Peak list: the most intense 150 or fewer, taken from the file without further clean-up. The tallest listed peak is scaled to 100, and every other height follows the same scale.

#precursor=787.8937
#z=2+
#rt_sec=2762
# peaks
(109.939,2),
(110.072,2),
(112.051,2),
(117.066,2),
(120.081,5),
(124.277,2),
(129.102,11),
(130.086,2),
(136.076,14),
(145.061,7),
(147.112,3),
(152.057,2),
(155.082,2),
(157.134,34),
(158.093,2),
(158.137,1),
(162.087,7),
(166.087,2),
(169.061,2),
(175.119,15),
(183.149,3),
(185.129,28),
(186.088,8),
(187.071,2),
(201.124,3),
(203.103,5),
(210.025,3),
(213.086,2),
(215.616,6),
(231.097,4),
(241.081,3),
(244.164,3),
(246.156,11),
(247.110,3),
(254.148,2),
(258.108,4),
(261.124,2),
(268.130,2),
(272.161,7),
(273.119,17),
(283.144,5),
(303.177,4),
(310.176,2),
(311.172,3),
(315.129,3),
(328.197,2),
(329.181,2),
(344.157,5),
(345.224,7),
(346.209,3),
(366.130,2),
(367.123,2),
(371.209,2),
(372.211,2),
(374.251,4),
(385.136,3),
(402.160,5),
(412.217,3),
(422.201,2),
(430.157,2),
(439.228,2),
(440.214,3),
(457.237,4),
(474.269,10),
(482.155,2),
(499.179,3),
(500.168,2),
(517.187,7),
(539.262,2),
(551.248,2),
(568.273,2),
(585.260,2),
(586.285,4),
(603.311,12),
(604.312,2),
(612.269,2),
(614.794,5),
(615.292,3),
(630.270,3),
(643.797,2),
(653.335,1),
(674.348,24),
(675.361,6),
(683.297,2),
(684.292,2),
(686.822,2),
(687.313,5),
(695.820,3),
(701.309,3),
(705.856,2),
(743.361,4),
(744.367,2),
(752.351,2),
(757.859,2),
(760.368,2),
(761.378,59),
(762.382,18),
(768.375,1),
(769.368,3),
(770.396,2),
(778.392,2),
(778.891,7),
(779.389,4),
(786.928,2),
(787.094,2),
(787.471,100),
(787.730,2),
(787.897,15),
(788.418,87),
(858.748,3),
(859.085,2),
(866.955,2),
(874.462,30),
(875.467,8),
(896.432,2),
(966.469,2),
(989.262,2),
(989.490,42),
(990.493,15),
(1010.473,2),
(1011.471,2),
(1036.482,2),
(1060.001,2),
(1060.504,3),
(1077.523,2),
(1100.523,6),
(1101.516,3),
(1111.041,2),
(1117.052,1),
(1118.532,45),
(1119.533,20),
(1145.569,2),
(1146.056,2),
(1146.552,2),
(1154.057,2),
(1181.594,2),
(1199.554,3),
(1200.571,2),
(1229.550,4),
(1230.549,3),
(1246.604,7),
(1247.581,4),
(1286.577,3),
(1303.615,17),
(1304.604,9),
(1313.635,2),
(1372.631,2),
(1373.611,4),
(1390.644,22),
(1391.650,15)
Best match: ALSGQEDLSAEEVAR
Assignment confidence: probable, 90%
Modified residues: none
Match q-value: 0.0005
Protein: ATP-dependent protease peptidase subunit (Esi_0005_0263, D8LNX4)
Residues: 167-181
Protein's organism: Ectocarpus siliculosus
Observed mass: 1573.773 Da
Residues whose order the peaks leave open: A1-L2
Explained peaks:
117.066 int. SG-CO
145.061 int. SG
157.134 a2+
158.093 y1-NH3+
158.137 a2+ isotope
175.119 y1+
185.129 b2+
186.088 int. GQ
201.124 int. LS
244.164 a3+
246.156 y2+
254.148 b3-H2O+
258.108 int. QE
272.161 b3+
273.119 int. SGQ
311.172 b4-H2O+
315.129 int. GQE
328.197 y3-NH3+
329.181 b4+
345.224 y3+
402.160 int. SGQE
430.157 int. GQED
439.228 b5-H2O+
440.214 b5-NH3+
457.237 b5+
474.269 y4+
568.273 b6-H2O+
586.285 b6+
603.311 y5+
604.312 y5+ isotope
614.794 y11-H2O++
615.292 y11-H2O++ isotope
643.797 y12-NH3++
674.348 y6+
683.297 b7-H2O+
686.822 y13-H2O++
687.313 y13-NH3++
695.820 y13++
701.309 b7+
743.361 y7-H2O+
744.367 y7-H2O+ isotope
761.378 y7+
762.382 y7+ isotope
874.462 y8+
875.467 y8+ isotope
989.490 y9+
990.493 y9+ isotope
1100.523 y10-H2O+
1118.532 y10+
1119.533 y10+ isotope
1286.577 y12-NH3+
1303.615 y12+
1372.631 y13-H2O+
1373.611 y13-NH3+
1390.644 y13+
1391.650 y13+ isotope

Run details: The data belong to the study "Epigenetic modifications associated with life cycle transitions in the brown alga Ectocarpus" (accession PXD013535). Sample organism: Ectocarpus siliculosus. Sample details: strain: Ec32; material: histones from isolated nuclei; extract: acid-extracted histones, SDS-PAGE gel band, protease digest. The digestion used trypsin. Note that the data were acquired on Q Exactive HF-X with HCD fragmentation.